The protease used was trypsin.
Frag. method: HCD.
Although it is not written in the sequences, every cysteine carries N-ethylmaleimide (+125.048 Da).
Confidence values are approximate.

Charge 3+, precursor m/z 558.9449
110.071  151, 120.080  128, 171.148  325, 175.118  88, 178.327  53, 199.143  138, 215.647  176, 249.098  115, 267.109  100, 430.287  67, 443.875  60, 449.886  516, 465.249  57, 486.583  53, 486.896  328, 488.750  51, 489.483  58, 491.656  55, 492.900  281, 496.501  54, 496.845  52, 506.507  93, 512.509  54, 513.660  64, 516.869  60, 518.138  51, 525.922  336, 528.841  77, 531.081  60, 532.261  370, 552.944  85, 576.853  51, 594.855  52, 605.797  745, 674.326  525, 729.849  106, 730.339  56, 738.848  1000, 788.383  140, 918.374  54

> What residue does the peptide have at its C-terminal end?
Arginine (R).

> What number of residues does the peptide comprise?
Length: 14 residues.

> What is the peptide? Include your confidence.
{"VVEHFSSQSEDVRR": "secure, 99%"}

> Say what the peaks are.
y12²⁺: 738.848
y10²⁺: 605.797
y11²⁺: 674.326
y11³⁺: 449.886
y9²⁺: 532.261
y13³⁺: 525.922
a2: 171.148
y12³⁺: 492.900
y3²⁺: 215.647
imm H: 110.071
y13²⁺: 788.383
b2: 199.143
imm F: 120.080
int EH-H2O: 249.098
y12-H2O²⁺: 729.849
int EH: 267.109
y1: 175.118
prec-H2O³⁺: 552.944
y3: 430.287
b4: 465.249
y12-NH3²⁺: 730.339
y8²⁺: 488.750